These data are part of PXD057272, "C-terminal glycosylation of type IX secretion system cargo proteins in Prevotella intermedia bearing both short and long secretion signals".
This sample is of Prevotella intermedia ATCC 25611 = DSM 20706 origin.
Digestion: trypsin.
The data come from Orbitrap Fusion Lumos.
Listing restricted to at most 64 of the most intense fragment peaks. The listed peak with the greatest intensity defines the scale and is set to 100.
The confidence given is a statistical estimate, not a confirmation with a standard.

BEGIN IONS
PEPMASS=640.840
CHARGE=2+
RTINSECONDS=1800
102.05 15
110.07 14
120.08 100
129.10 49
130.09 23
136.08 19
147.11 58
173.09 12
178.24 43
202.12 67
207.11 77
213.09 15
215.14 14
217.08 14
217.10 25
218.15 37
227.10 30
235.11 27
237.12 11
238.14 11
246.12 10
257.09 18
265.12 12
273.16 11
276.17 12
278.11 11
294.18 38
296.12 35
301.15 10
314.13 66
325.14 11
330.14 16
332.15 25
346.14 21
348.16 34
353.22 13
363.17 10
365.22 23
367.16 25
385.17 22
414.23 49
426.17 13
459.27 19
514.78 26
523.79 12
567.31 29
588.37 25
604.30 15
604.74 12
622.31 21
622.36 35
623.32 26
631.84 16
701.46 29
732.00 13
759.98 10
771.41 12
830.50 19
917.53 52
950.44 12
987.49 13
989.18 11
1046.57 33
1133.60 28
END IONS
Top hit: FSESEIKEIAK
Match probability: 0.99
Other possibilities: none close
Chemical formula: C57H93N13O20
Measured neutral mass: 1279.665 Da
Order taken from the database: K7-E8
Annotation:
102.05: immonium E
120.08: immonium F
129.10: y1-H2O
130.09: y1-NH3
147.11: y1
207.11: a2
217.08: int(SE)
217.10: b2-H2O
218.15: y2
235.11: b2
346.14: b3-H2O
459.27: y8++
514.78: y9-H2O++
523.79: y9++
567.31: y10++
588.37: y5
631.84: parent-H2O++
701.46: y6
830.50: y7
917.53: y8
950.44: b8
1046.57: y9
1133.60: y10